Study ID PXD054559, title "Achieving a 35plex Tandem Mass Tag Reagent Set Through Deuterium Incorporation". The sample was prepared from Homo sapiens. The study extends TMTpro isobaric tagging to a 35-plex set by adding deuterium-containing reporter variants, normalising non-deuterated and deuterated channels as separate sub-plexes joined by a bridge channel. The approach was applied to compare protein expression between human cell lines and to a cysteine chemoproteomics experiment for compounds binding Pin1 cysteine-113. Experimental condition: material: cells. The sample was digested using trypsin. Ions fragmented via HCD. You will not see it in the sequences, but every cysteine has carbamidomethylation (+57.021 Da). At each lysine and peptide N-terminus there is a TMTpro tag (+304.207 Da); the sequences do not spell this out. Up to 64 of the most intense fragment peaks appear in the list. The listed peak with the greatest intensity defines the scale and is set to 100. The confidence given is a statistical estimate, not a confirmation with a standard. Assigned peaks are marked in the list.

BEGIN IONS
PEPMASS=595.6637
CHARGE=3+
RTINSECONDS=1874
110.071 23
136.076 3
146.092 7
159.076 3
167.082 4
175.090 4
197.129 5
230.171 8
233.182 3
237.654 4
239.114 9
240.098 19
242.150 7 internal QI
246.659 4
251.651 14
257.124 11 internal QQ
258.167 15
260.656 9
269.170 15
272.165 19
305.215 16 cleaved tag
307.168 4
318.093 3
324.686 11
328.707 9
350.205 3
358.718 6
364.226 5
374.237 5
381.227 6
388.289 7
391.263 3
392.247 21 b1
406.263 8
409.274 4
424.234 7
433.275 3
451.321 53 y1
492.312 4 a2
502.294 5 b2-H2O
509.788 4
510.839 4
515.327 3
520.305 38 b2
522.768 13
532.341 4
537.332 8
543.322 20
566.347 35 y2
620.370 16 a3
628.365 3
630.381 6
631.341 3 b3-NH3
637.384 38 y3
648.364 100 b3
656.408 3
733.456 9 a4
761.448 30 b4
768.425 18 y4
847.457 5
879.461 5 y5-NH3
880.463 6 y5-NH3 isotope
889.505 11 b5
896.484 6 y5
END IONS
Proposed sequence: SQQIQQMADK
Certainty: 99%
PTMs: only the fixed ones | Formula: C63[13C]14H131N17[15N]4O24S | Backbone bonds with an ion: 9 of 9 | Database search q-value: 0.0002